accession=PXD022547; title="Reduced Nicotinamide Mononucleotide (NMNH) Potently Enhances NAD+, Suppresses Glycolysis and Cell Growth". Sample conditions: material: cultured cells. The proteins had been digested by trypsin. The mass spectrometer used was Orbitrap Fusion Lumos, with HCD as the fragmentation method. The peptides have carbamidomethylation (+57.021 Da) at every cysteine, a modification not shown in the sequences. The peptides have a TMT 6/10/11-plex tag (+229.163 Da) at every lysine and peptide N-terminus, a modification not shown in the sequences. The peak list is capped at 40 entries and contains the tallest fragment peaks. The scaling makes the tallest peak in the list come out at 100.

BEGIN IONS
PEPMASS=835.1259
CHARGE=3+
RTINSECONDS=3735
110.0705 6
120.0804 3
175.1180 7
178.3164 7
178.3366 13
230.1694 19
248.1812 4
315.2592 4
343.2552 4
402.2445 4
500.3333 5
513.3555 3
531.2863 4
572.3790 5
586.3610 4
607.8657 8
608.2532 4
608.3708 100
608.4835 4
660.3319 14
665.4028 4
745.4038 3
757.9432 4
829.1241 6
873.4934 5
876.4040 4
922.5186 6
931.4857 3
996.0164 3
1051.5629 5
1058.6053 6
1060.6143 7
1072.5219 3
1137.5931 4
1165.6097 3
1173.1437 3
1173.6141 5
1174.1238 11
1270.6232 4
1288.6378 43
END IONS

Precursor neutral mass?
Using (m/z − 1.00728) × 3, the mass is 2502.356 Da.

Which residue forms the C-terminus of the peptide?
Arginine (R).

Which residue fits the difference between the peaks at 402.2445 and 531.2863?
Here the gap is 129.0418, a match for glutamate (E) with its residue mass of 129.0426.

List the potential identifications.
LGIEKTDPTTLTDEEINR
Reliability: secure, 99%

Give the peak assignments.
175.1180 [y1+], 230.1694 [tag ion], 315.2592 [a1+], 343.2552 [b1+], 402.2445 [y3+], 500.3333 [b5++], 513.3555 [b3+], 531.2863 [y4+], 608.3708 [b7++], 660.3319 [y5+], 757.9432 [b10++], 829.1241 [precursor-H2O+++], 876.4040 [y7+], 922.5186 [b13++], 931.4857 [y14++], 996.0164 [y15++], 1051.5629 [b15++], 1072.5219 [y9-H2O+], 1270.6232 [y11-H2O+], 1288.6378 [y11+]

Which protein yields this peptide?
C-1-tetrahydrofolate synthase, cytoplasmic (MTHFD1, P11586), residues 500 to 517.